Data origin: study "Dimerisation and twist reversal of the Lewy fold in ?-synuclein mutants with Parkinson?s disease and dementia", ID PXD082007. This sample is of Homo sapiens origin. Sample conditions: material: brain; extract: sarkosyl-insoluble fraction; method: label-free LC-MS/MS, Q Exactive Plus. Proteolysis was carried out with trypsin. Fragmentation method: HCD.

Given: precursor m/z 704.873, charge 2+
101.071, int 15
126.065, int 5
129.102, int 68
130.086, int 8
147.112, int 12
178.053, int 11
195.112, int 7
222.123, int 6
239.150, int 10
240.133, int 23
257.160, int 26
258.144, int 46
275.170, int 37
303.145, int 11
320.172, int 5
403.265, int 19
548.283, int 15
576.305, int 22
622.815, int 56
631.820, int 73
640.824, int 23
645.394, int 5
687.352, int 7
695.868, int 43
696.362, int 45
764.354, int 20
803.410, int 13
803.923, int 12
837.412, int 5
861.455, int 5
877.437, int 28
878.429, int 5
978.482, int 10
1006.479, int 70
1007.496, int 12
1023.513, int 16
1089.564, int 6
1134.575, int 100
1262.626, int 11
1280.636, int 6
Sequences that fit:
1. YRVESELEKQK, probability 0.99
Modified residues: none; Chemical formula: C61H101N17O21; Theoretical neutral mass: 1407.7358 Da; Intensity explained: 80%; Bond coverage: 7 of 10; Measured neutral mass: 1407.731 Da
Ions assigned: b9 at 1134.58; b10^2 at 631.82; b8 at 1006.48; y1-18 at 129.10; b10-18^2 at 622.82; y2-17 at 258.14; p-17^2 at 696.36; p-18^2 at 695.87; y2 at 275.17; b7 at 877.44; y2-18 at 257.16; b6 at 764.35; y3 at 403.27; immonium Q at 101.07; b4 at 548.28; y1 at 147.11; b10 at 1262.63; b2-17 at 303.15; a8 at 978.48; y1-17 at 130.09; y9 at 1089.56; b2 at 320.17; y5 at 645.39